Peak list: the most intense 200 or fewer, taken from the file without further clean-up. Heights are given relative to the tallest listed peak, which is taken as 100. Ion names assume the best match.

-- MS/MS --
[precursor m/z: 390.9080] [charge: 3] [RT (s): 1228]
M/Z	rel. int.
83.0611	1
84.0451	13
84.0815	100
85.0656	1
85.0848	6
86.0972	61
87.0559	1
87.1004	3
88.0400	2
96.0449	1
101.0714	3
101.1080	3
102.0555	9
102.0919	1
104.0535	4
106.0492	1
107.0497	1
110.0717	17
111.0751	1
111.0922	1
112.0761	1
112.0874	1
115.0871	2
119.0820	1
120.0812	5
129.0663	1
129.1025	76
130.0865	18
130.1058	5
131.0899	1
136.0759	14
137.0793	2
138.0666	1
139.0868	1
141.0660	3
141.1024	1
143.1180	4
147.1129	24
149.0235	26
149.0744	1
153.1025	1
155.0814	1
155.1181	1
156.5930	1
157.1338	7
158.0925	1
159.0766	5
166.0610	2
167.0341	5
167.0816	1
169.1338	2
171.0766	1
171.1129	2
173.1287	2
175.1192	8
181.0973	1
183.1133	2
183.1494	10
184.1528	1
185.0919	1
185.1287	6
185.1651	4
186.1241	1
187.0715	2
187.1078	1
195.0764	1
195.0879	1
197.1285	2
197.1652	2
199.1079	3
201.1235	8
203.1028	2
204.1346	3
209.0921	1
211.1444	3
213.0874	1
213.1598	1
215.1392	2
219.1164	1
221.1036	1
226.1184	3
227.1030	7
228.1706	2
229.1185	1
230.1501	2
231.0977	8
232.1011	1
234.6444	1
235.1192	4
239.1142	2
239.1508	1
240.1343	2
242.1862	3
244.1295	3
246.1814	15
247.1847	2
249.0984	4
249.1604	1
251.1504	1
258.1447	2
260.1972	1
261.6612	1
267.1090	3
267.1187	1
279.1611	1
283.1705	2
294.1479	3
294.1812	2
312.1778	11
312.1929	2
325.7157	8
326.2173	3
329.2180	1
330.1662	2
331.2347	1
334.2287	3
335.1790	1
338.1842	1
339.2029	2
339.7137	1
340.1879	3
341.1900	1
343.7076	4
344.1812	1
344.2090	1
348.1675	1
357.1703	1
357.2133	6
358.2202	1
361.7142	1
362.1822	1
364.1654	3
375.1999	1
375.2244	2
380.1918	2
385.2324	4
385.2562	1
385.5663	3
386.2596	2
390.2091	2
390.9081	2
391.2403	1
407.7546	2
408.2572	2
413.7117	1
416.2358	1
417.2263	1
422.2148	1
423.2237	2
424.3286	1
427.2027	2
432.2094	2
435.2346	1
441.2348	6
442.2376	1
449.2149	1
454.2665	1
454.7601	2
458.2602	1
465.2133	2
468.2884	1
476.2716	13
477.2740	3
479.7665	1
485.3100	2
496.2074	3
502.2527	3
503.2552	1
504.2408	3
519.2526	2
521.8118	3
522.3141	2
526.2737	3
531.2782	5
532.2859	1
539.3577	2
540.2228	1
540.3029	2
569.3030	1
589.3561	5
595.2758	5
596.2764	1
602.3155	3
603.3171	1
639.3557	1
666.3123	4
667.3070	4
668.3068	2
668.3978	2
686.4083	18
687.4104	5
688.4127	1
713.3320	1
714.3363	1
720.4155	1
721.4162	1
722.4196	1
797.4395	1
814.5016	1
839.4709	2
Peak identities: 147.1129 [y1], 246.1814 [y2], 375.2244 [y3], 476.2716 [y4], 589.3561 [y5], 686.4083 [y6], 343.7076 [y6++], 814.5016 [y7], 407.7546 [y7++], 521.8118 [y9++], 244.1295 [b2], 357.2133 [b3], 485.3100 [b4], 129.1025 [y1-H2O], 130.0865 [y1-NH3], 228.1706 [y2-H2O], 458.2602 [y4-H2O], 668.3978 [y6-H2O], 226.1184 [b2-H2O], 227.1030 [b2-NH3], 339.2029 [b3-H2O], 340.1879 [b3-NH3], 234.6444 [b4-NH3++], 283.1705 [b5-NH3++], 339.7137 [b6-NH3++], 454.2665 [b8-H2O++], 454.7601 [b8-NH3++], 101.1080 [a1], 329.2180 [a3], 385.2324 [prec-NH3+++], 390.9081 [prec+++], 294.1812 [internal PIT-H2O], 312.1929 [internal PIT], 330.1662 [internal TEV], 344.1812 [internal ITE], 441.2348 [internal PITE], 540.3029 [internal PITEV], 84.0451 [Imm-E-H2O], 84.0815 [Imm-K-NH3], 86.0972 [Imm-L/I], 88.0400 [Imm-D], 102.0555 [Imm-E], 85.0848 [Imm-K-NH3 M+1], 87.1004 [Imm-L/I M+1], 130.1058 [y1-H2O M+1], 131.0899 [y1-NH3 M+1], 247.1847 [y2 M+1], 341.1900 [b3-NH3 M+1], 344.2090 [y6++ M+1], 358.2202 [b3 M+1], 385.5663 [prec-NH3+++ M+1], 391.2403 [prec+++ M+1], 408.2572 [y7++ M+1], 442.2376 [internal PITE M+1], 477.2740 [y4 M+1], 522.3141 [y9++ M+1], 687.4104 [y6 M+1], 688.4127 [y6 M+2]
Top candidate: KDIKPITEVK
Assignment confidence: very high
Lower-ranked matches: nothing close
Calculated monoisotopic mass: 1169.7020 Da; Mass error: +0.2 ppm; Share of listed intensity explained: 56%; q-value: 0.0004; Peptide ends: one end was not made by the enzyme; Residues the ladder does not order: none

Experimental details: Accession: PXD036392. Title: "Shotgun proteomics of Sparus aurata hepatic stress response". In terms of species, the sample is from Sparus aurata. Proteolytic enzyme: trypsin. The mass spectrometer was Q Exactive.